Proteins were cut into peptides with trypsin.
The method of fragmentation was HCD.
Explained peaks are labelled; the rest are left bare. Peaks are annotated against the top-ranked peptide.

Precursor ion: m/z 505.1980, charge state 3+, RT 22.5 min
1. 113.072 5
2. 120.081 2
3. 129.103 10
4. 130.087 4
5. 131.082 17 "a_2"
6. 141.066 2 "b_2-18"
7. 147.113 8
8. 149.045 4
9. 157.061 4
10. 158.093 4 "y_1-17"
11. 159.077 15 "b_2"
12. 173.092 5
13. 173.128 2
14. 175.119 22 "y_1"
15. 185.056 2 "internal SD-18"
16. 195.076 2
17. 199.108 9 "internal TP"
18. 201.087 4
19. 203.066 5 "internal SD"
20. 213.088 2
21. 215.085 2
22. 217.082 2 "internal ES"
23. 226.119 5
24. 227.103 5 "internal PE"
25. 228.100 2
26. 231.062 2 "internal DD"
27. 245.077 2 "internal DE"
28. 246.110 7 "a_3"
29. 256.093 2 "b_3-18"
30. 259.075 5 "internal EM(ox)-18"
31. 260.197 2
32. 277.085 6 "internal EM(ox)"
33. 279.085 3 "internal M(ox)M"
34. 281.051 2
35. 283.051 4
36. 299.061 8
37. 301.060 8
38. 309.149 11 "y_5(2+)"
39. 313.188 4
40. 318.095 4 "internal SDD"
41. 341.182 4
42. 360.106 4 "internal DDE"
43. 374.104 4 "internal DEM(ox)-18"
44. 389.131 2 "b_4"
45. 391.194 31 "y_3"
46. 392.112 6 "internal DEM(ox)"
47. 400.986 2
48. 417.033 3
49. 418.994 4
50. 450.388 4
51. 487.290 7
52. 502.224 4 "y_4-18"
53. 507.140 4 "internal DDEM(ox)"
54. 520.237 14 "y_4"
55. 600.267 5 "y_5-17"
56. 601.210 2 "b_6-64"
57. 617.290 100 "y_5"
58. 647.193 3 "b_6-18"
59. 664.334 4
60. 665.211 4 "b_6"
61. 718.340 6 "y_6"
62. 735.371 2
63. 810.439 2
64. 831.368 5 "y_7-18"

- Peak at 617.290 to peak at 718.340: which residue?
  Difference 101.050, in line with threonine (T) (residue mass 101.048).

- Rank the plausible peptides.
  ASDDEM(ox)MTPESER
Match confidence: very strong

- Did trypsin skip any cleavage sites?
  Zero.

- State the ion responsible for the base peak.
  For m/z 617.290, the assignment is y_5: the last 5 residues (PESER), charge 1+.